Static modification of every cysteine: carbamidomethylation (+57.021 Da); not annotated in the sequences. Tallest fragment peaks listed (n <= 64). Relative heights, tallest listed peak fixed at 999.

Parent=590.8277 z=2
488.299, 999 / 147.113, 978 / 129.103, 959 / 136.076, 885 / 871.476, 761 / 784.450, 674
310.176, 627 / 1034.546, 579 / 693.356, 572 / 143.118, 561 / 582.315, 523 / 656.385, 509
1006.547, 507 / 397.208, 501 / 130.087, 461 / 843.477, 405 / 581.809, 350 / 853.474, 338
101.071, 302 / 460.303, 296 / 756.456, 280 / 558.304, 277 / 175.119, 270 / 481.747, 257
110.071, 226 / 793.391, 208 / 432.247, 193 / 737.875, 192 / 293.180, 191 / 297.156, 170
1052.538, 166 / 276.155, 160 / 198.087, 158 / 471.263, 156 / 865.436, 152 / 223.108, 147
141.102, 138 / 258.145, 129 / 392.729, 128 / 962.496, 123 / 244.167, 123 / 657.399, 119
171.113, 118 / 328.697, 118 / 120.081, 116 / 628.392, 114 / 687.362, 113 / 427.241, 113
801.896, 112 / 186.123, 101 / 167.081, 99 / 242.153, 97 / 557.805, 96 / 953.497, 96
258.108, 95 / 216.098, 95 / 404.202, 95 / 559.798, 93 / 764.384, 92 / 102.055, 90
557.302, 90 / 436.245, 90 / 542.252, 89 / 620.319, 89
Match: RAFIPAQSYK (99%)
Molecular formula: C55H85N15O14 | Theoretical neutral mass: 1179.6400 Da | Precursor error: +0.7 ppm | Intensity explained: 68% | Backbone bonds with an ion: 7 of 9 | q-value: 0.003 | Source protein: Pyruvate dehydrogenase E1 component (VC_2414, Q9KPF4) | Residues: 812-821 | Precursor neutral mass: 1179.641 Da | Stretches of unproven order: R1-A2, F3-I4
Peak labels: b4 (488.299), y1 (147.113), y1-H2O (129.103), Imm-Y (136.076), b8 (871.476), b7 (784.450), y2 (310.176), b9 (1034.546), y6 (693.356), precursor-NH3²⁺ (582.315), b6 (656.385), y9-H2O (1006.547), y3 (397.208), y1-NH3 (130.087), b8-H2O (853.474), Imm-Q (101.071), a4 (460.303), a7 (756.456), b5²⁺ (293.180), int(PAQ) (297.156), int(QS-H2O) (198.087), b4-NH3 (471.263), b7²⁺ (392.729), b6²⁺ (328.697), Imm-F (120.081), a6 (628.392), b8-H2O²⁺ (427.241), y8 (953.497), int(QS) (216.098), b8²⁺ (436.245)

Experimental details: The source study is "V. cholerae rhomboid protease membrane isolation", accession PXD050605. Source organism: Vibrio cholerae O1 biovar El Tor str. N16961. The sample: strain: N16961; material: membrane fraction; fraction: gel band 10. The proteins had been digested by trypsin. The spectra were recorded on Orbitrap Fusion Lumos.